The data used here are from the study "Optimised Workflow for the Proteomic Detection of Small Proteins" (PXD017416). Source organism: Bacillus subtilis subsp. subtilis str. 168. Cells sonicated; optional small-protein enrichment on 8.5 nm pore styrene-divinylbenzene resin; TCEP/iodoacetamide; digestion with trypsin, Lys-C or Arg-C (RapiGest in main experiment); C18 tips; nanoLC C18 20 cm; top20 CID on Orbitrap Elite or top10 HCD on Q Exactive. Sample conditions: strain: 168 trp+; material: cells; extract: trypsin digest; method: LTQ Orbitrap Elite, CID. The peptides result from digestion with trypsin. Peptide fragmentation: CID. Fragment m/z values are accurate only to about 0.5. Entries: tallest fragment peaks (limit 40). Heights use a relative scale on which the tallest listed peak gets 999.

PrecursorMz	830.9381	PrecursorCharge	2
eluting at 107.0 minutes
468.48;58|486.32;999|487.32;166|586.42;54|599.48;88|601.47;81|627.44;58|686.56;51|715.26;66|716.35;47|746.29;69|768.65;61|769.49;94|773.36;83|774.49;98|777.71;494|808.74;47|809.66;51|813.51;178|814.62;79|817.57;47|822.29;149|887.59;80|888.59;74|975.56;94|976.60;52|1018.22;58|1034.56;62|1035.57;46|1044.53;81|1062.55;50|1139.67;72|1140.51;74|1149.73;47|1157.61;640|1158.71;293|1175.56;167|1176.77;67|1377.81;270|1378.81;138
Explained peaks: y4+ 486.32, y5+ 599.48, y6+ 686.56, y7+ 773.36, y8+ 887.59, y10+ 1149.73, y13+ 1377.81, b6+ 627.44, b7+ 774.49, b9+ 975.56, b10+ 1062.55, b11+ 1175.56, y4-H2O+ 468.48, b10-H2O+ 1044.53, b11-H2O+ 1157.61, prec-H2O++ 822.29, y4+ 13C 487.32, b9+ 13C 976.60, b11-H2O+ 13C 1158.71, y13+ 13C 1378.81
Proposed sequence: [+57.0215]-IIGGNDFNSSIPTIR
Assignment confidence: 90%
Close rivals: none found
Mods: carbamidomethylation on the N-terminus | Elemental formula: C72H117N21O24 | Calculated mass: 1659.8580 Da | Precursor error: +2.2 ppm | Cleavages seen: 8 of 14 | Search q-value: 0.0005 | Protein: Proline dehydrogenase 2 (putB, P94390) | Species: Bacillus subtilis | Observed mass: 1659.862 Da | Residues whose order the peaks leave open: I1-I2, G3-N5, P12-R15